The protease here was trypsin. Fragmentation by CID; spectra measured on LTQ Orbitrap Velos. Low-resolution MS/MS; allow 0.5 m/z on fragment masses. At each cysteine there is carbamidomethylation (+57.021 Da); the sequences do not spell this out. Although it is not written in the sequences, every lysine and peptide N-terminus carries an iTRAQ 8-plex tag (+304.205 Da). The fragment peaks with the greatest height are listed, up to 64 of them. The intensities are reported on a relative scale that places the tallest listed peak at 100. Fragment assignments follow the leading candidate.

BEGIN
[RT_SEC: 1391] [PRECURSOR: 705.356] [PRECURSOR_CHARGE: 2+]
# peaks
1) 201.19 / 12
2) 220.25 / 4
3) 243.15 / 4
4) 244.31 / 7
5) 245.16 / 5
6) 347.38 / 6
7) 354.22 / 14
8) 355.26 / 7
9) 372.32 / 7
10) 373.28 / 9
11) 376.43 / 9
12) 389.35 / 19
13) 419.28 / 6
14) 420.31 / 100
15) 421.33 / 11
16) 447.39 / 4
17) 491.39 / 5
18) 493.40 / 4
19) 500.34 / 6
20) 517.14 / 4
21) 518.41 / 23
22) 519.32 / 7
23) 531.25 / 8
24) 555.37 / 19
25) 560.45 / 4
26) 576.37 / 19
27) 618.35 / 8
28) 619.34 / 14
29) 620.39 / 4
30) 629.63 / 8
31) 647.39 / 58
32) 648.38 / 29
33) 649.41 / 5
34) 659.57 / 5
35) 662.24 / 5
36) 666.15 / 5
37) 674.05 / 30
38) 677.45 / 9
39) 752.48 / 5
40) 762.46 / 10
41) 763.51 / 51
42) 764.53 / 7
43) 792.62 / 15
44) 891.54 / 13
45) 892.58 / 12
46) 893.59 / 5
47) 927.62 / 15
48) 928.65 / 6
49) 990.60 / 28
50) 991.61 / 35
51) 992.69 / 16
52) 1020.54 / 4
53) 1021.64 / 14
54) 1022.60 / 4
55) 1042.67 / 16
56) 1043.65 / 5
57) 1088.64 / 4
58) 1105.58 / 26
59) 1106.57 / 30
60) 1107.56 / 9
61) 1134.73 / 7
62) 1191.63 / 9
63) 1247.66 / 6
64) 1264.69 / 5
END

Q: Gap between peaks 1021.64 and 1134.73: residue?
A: Gap 113.09: leucine or isoleucine (L/I), residue mass 113.08.

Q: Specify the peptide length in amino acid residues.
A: Number of residues: 9.

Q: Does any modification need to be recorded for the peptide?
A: No reportable modification.

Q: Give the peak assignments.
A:
y3+: 389.35
y4+: 518.41
y5+: 647.39
y6+: 762.46
y7+: 891.54
y8+: 990.60
b1+: 420.31
b4+: 763.51
b6+: 1021.64
b7+: 1134.73
y3-NH3+: 372.32
y4-H2O+: 500.34
a2+: 491.39
b1+ 13C: 421.33
b4+ 13C: 764.53
b6+ 13C: 1022.60

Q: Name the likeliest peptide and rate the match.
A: DVEDEELTR (0.99)